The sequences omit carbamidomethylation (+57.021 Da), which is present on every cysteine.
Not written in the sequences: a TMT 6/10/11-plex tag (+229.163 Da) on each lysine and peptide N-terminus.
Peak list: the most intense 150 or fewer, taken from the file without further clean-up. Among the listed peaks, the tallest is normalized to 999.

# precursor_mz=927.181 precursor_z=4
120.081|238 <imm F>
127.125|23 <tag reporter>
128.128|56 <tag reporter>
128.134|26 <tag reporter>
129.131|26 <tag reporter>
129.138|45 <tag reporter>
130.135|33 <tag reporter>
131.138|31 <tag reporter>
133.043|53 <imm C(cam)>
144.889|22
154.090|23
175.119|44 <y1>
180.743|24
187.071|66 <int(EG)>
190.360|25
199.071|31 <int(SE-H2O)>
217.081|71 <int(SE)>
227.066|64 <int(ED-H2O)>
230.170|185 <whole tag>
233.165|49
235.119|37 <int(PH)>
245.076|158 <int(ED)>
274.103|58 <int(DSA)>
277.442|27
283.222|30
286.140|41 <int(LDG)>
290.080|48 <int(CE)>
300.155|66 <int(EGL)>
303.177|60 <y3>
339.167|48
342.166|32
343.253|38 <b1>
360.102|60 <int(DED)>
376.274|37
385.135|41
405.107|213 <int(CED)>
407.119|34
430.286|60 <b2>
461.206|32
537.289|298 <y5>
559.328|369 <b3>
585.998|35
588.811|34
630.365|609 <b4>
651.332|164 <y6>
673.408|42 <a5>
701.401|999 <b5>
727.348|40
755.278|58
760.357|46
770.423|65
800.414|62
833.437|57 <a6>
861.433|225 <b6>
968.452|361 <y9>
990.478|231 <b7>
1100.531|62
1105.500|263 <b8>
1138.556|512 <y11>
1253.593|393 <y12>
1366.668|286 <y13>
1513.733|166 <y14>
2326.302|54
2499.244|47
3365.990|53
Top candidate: LSEAACEDEDSASEGLGELFLDGLSTENPHGAR
ID confidence: secure, 99%
Not ruled out: nothing close
Chemical formula: C151[13C]4H242N41[15N]O61S
Share of listed intensity explained: 87%
Backbone bonds with an ion: 17 of 32
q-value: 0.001
Protein: Tetratricopeptide repeat protein 4 (TTC4, O95801)
Residues: 233-265
Taxon: Homo sapiens
Observed mass: 3704.695 Da
Stretches of unproven order: E9-L19, G23-L24, S25-E27, P29-H30, G31-A32

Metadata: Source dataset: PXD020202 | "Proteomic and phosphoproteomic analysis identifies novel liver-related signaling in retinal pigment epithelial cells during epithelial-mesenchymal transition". This sample is of Homo sapiens origin. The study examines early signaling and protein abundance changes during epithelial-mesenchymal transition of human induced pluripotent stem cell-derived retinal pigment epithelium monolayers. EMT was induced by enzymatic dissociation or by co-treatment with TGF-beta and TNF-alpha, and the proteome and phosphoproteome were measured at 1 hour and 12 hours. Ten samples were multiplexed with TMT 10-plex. Experimental condition: strain: hiPSC-derived retinal pigment epithelium (from IMR-90 fibroblast iPSCs); material: cells. The digest was prepared with trypsin. The instrument was Q Exactive. Note that fragments of known charge are reported as if singly charged.